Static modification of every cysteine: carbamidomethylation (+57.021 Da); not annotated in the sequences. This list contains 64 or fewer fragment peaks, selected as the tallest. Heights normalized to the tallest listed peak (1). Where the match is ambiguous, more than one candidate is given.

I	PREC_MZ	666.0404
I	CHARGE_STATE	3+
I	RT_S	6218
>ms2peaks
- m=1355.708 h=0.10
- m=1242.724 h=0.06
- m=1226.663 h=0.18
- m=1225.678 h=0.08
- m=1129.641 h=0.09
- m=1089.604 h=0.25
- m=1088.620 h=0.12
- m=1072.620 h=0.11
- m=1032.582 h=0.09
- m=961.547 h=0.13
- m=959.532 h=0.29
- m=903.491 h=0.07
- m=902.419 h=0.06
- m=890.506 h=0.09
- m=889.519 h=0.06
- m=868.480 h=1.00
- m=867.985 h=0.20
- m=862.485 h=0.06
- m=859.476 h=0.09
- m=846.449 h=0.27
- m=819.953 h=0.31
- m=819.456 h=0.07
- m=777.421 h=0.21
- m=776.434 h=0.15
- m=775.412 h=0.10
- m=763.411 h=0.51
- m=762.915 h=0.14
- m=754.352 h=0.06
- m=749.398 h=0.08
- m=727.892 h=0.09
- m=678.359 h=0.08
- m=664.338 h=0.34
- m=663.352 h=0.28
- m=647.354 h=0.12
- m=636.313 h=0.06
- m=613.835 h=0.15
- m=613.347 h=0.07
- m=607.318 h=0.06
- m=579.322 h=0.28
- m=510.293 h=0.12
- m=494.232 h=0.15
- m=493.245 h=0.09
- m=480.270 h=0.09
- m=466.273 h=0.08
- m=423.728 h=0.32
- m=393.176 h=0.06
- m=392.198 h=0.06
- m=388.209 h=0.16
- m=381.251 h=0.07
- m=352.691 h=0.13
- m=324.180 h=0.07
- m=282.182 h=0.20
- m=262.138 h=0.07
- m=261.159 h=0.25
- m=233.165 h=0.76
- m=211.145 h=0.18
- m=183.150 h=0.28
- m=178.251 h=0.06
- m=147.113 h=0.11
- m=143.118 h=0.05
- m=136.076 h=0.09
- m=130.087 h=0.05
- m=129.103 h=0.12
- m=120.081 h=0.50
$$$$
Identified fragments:
y(1) 147.11
y(2) 262.14
y(4) 494.23
y(5) 607.32
y(6) 664.34
y(7) 777.42
y(8) 890.51
y(9) 961.55
y(10) 1032.58
y(11) 1089.60
y(12) 1226.66
y(12)^2 613.84
y(13) 1355.71
y(13)^2 678.36
y(14)^2 727.89
y(15)^2 763.41
y(16)^2 819.95
y(17)^2 868.48
y(17)^3 579.32
b(2) 261.16
b(17)^2 867.99
y(1)-H2O 129.10
y(1)-NH3 130.09
y(17)-H2O^2 859.48
a(2) 233.17
int PL-CO 183.15
int PL 211.15
int PLA 282.18
int PLAV 381.25
int PLAVE 510.29
int PLAVEH 647.35
immonium F 120.08
Assignment: LFPLAVEHGAALIGLTMN[Deamidated]K
Reliability: very strong, 98%
Next best: n/a
Monoisotopic mass: 1995.0863 Da
Precursor mass error: +6.5 ppm
Intensity explained: 67%
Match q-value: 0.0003
Measured neutral mass: 1995.099 Da

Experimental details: The sample was sourced from Moorella thermoacetica ATCC 39073. Digest: trypsin. Spectra were recorded on Orbitrap Fusion Lumos using HCD fragmentation.